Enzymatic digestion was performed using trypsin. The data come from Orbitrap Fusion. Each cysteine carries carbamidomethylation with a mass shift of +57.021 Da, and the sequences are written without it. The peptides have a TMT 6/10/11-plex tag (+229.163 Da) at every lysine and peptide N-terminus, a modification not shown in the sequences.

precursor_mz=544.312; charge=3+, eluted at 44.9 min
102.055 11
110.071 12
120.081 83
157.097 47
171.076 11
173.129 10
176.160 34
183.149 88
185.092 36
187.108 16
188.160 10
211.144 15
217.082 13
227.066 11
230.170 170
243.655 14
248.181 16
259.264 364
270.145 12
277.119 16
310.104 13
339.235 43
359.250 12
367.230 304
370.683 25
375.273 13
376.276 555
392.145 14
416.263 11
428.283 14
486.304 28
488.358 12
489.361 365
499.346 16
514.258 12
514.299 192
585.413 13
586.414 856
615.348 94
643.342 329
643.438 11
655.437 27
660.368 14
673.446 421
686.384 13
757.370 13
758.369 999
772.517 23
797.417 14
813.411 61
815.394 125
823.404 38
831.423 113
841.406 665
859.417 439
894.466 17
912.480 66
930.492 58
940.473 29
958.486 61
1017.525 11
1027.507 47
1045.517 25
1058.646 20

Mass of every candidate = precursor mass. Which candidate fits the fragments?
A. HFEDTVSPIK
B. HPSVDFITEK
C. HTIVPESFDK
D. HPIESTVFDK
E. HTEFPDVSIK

A, sequence HFEDTVSPIK. Series b and y, matched ions: 12 for A, 3 for B, 2 for C, 2 for D and 3 for E.

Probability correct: 0.99
Fragment assignments:
758.37,b4
586.41,y3
841.41,b5-18
376.28,y1
859.42,b5
673.45,y4
489.36,y2
643.34,b3
367.23,b1
514.30,b2
230.17,cleaved tag
831.42,a5
615.35,a3
183.15,int PI-28
120.08,imm(F)
958.49,b6
930.49,a6
157.10,int SP-28
1027.51,b7-18
339.24,a1
185.09,int SP
940.47,b6-18
486.30,a2
655.44,y4-18
370.68,b4-18(2+)
1045.52,b7
772.52,y5
187.11,int VS
277.12,int FE
211.14,int PI
428.28,y6-18(2+)
392.15,int FED
217.08,int DT
514.26,b7-18(2+)
359.25,y1-17
110.07,imm(H)
102.06,imm(E)
1017.53,a7